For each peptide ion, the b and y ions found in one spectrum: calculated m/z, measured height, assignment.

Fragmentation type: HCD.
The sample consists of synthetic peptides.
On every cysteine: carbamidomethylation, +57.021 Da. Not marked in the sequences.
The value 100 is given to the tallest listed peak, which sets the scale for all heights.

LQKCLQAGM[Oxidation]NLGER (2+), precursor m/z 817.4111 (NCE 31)
• 175.119 | 18 y1
• 242.150 | 57 b2
• 361.183 | 23 y3
• 370.245 | 3 b3
• 474.267 | 3 y4
• 530.276 | 52 b4
• 588.310 | 9 y5
• 643.360 | 15 b5
• 696.840 | 100 y12++
• 735.345 | 5 y6
• 760.869 | 4 y13++
• 771.418 | 11 b6
• 792.367 | 53 y7
• 842.455 | 10 b7
• 863.404 | 60 y8
• 991.463 | 47 y9
• 1104.547 | 37 y10
• 1264.577 | 58 y11
• 1392.672 | 19 y12

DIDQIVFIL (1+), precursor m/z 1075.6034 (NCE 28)
• 229.118 | 29 b2
• 245.186 | 11 y2
• 344.145 | 13 b3
• 472.204 | 100 b4
• 585.288 | 99 b5
• 684.356 | 66 b6
• 831.425 | 47 b7
• 944.509 | 30 b8

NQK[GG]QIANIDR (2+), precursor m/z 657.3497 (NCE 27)
• 175.119 | 21 y1
• 243.109 | 32 b2
• 290.146 | 25 y2
• 403.230 | 16 y3
• 485.247 | 51 b3
• 517.273 | 44 y4
• 536.299 | 40 y8++
• 588.310 | 94 y5
• 600.328 | 65 y9++
• 613.305 | 13 b4
• 701.394 | 71 y6
• 726.389 | 21 b5
• 797.426 | 11 b6
• 829.453 | 100 y7
• 911.469 | 6 b7
• 1024.553 | 9 b8
• 1071.591 | 78 y8
• 1139.580 | 8 b9

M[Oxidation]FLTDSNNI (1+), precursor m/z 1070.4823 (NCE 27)
• 246.145 | 6 y2
• 295.111 | 84 b2
• 360.188 | 7 y3
• 408.195 | 100 b3
• 509.243 | 40 b4
• 562.247 | 6 y5
• 624.270 | 46 b5
• 663.294 | 32 y6
• 711.302 | 18 b6
• 776.378 | 17 y7
• 825.345 | 12 b7
• 939.388 | 19 b8

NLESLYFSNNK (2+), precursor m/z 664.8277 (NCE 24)
• 147.113 | 2 y1
• 228.134 | 95 b2
• 261.156 | 5 y2
• 357.177 | 43 b3
• 375.199 | 9 y3
• 444.209 | 14 b4
• 462.231 | 31 y4
• 551.264 | 3 y9++
• 557.293 | 7 b5
• 607.806 | 5 y10++
• 609.299 | 47 y5
• 720.356 | 6 b6
• 772.362 | 71 y6
• 867.425 | 2 b7
• 885.446 | 22 y7
• 954.457 | 3 b8
• 972.479 | 80 y8
• 1101.521 | 100 y9

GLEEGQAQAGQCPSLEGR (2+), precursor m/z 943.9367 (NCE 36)
• 171.113 | 38 b2
• 175.119 | 21 y1
• 232.140 | 60 y2
• 300.155 | 14 b3
• 361.183 | 20 y3
• 429.198 | 9 b4
• 474.267 | 12 y4
• 486.219 | 6 b5
• 561.299 | 9 y5
• 614.278 | 7 b6
• 658.352 | 100 y6
• 685.315 | 6 b7
• 818.383 | 43 y7
• 946.441 | 12 y8
• 1003.463 | 94 y9
• 1074.500 | 83 y10
• 1202.558 | 45 y11
• 1273.595 | 59 y12
• 1458.675 | 15 y14